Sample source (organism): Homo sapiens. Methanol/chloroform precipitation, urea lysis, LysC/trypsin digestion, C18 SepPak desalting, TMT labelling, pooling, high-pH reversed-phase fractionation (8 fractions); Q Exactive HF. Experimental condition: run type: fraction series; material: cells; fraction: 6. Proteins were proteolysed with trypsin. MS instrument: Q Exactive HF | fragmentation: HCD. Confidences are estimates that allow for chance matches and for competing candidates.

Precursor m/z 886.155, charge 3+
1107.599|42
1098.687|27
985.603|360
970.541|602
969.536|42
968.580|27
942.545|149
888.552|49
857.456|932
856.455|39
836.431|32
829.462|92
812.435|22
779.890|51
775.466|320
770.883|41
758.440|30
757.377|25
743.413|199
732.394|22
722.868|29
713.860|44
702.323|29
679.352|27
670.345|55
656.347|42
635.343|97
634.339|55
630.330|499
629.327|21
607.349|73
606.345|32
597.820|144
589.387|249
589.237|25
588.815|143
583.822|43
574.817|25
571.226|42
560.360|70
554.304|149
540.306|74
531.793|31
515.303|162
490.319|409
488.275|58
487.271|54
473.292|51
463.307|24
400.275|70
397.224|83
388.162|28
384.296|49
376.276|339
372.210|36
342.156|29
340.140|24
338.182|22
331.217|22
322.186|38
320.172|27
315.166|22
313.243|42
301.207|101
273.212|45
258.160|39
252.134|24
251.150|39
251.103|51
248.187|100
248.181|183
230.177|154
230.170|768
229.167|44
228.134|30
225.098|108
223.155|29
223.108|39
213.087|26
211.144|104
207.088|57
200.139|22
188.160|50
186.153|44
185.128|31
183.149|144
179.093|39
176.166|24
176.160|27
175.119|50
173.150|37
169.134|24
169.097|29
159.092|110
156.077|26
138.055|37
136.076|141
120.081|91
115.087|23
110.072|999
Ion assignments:
110.07,imm H
136.08,imm Y
159.09,imm W
183.15,int LP-CO
200.14,int LN-CO
207.09,int HS-H2O
211.14,int LP
223.11,int SY-CO
223.16,int LH-CO
225.10,int HS
228.13,int LN
230.17,cleaved tag
251.10,int SY
251.15,int LH
273.21,a1+
301.21,b1+
315.17,int SNL
320.17,int LHS-H2O
338.18,int LHS
376.28,y1+
388.16,int HSY
397.22,int PIW
400.28,b2+
473.29,y2-NH3+
490.32,y2+
515.30,b3+
554.30,b8++
588.82,b9-H2O++
589.39,y3+
597.82,b9++
630.33,b4+
670.35,b10-H2O++
679.35,b10++
713.86,b11-H2O++
722.87,b11++
743.41,b5+
758.44,y4-NH3+
770.88,b12-H2O++
775.47,y4+
779.89,b12++
829.46,a6+
836.43,b13++
857.46,b6+
888.55,y5+
942.55,a7+
968.58,y6-NH3+
970.54,b7+
985.60,y6+
1098.69,y7+
1107.60,b8+
Proposed sequence: (tmt)-AVDDLNLHSYSNLPIWVNK(tmt)
P(correct): 0.99
Modified residues: a TMT 6/10/11-plex tag on the N-terminus and a TMT 6/10/11-plex tag on K19
Formula: C116[13C]8H192N28[15N]2O34
Intensity explained: 78%
Backbone bonds with an ion: 18 of 18
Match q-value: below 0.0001
Precursor neutral mass: 2655.443 Da
Order not fixed by the main ion series: none